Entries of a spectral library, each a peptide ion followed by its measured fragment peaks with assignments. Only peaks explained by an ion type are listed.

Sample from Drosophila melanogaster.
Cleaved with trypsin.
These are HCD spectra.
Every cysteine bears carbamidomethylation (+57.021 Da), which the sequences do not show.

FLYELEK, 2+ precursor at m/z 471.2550
102.056  2 immonium E
120.081  100 immonium F
129.103  10 y1-H2O
130.087  4 y1-NH3
136.076  10 immonium Y
147.113  11 y1
215.140  2 int EL-CO
233.166  48 a2
243.135  6 int EL
249.161  3 int LY-CO
258.146  8 y2-H2O
261.161  8 b2
265.120  4 int YE-CO
276.157  9 y2
277.156  4 int LY
293.114  18 int YE
372.179  2 int ELE
389.241  17 y3
406.198  10 int LYE
500.271  3 y4-H2O
518.284  8 y4
535.243  4 int YELE
681.349  52 y5
794.433  16 y6
Estimated confidence: 99%

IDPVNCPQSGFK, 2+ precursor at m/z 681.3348
101.072  8 immonium Q
120.082  21 immonium F
129.103  83 y1-H2O
147.113  40 y1
201.124  27 a2
229.119  21 b2
311.173  27 int PVN
326.171  10 b3
351.205  8 y3
438.238  12 y4
567.277  30 y10++
663.349  71 y6
823.382  37 y7
920.395  11 y8-NH3
937.425  100 y8
1036.493  35 y9
1133.545  32 y10
Estimated confidence: 99%

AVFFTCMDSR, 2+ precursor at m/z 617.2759
120.082  100 immonium F
133.043  4 immonium C(cam)
143.119  47 a2
171.114  32 b2
175.120  10 y1
221.129  48 int FT-CO
249.124  8 int FT
262.087  4 int TC
262.152  44 y2
267.150  28 int FF-CO
295.146  7 int FF
318.182  10 b3
377.179  4 y3
508.221  7 y4
523.219  4 y8-H2O++
668.252  22 y5
769.300  70 y6
898.358  5 y7-H2O
916.369  47 y7
1063.437  45 y8
Estimated confidence: 99%

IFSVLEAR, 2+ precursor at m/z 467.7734
120.082  57 immonium F
158.093  4 y1-NH3
175.120  19 y1
229.131  3 y2-NH3
233.166  39 a2
235.109  3 int FS
243.135  3 int LE
246.157  15 y2
261.161  15 b2
330.182  2 b3-H2O
342.204  2 int VLE
375.200  7 y3
488.284  19 y4
587.353  8 y5
674.386  100 y6
803.442  5 y7-H2O
821.458  25 y7
Estimated confidence: 99%

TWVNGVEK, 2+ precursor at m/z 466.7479
129.103  22 y1-H2O
130.087  5 y1-NH3
147.113  9 y1
159.092  11 immonium W
258.146  13 y2-H2O
260.140  73 a2
271.141  19 int VNG
276.156  16 y2
288.135  35 b2
370.211  4 int VNGV
375.225  3 y3
400.186  4 int NGVE
407.710  5 y7-NH3++
432.247  12 y4
529.262  5 y5-NH3
546.291  24 y5
627.348  3 y6-H2O
628.332  4 y6-NH3
645.359  100 y6
831.440  9 y7
Estimated confidence: 99%